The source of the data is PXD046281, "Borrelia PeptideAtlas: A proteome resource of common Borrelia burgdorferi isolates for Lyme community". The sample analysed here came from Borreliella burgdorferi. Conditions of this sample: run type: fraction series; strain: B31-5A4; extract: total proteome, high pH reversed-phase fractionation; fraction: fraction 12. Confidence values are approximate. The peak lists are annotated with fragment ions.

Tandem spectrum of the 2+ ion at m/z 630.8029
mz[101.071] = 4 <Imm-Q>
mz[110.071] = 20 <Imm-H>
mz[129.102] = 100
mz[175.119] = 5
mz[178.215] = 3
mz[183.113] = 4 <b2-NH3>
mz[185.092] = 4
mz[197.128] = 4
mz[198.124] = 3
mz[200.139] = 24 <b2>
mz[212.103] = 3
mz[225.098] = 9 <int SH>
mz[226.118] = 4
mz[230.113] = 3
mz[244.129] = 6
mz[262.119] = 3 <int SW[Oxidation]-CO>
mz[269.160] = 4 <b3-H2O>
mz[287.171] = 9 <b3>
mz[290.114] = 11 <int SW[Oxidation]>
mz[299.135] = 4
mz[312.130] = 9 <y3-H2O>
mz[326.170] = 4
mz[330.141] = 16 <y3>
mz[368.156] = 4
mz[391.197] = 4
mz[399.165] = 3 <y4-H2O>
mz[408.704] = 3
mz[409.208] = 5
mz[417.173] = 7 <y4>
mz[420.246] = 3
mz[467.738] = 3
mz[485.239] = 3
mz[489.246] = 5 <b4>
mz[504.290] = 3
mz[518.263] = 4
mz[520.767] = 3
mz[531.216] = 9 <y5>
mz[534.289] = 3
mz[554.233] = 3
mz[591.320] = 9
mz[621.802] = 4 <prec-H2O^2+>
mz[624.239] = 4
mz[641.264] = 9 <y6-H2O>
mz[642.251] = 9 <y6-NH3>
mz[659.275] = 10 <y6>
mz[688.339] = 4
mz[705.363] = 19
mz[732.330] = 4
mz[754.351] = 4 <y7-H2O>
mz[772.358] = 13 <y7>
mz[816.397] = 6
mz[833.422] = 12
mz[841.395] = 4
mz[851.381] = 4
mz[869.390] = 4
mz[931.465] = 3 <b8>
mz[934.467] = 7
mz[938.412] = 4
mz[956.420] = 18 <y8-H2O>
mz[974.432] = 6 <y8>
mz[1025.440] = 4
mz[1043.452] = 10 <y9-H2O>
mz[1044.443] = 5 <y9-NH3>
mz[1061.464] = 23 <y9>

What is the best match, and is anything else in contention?
AKSW[Oxidation]IQNSHSS
Confidence: high

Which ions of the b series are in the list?
b2, b3, b4 and b8.